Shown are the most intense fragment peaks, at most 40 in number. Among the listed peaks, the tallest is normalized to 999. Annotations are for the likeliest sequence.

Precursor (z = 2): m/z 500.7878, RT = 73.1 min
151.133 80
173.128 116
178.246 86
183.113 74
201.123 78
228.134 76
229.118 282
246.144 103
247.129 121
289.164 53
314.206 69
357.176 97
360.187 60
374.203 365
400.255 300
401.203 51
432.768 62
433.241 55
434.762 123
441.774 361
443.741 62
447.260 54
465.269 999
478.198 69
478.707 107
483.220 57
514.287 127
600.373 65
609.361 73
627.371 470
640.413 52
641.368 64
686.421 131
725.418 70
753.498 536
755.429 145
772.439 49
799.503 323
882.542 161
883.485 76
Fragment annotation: 246.144: y2 +QV, 374.203: y3 +Q, 600.373: y5 +LL, 401.203: b4, 514.287: b5 +L, 627.371: b6 +L, 755.429: b7 +Q, 883.485: b8 +Q, 228.134: y2-H2O, 229.118: y2-NH3, 357.176: y3-NH3, 609.361: b6-H2O
Best match: ALSELLQQV (55%); or LSEALIQNL (45%)
The evidence is split between these peptides.
Likely also present: SIIGRLLEV, 2+, precursor 500.31. Ions: 201.123: b2, 247.129: y2, 314.206: b3, 640.413: b6, 686.421: y6, 753.498: b7, 799.503: y7, 882.542: b8

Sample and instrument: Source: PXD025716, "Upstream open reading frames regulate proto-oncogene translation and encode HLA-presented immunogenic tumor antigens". The sample was obtained from Homo sapiens. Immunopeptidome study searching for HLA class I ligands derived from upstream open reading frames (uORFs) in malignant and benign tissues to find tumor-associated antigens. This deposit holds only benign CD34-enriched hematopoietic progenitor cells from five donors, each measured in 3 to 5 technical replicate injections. Sample conditions: material: CD34-enriched hematopoietic progenitor cells from mobilized blood; clinical group: benign (no hematological malignancy); extract: HLA class I peptides (W6/32 immunoaffinity); method: nano-LC-MS/MS, Orbitrap Fusion Lumos, CID, positive. Take into account that no protease digestion was applied to these peptides. Frag. method: CID.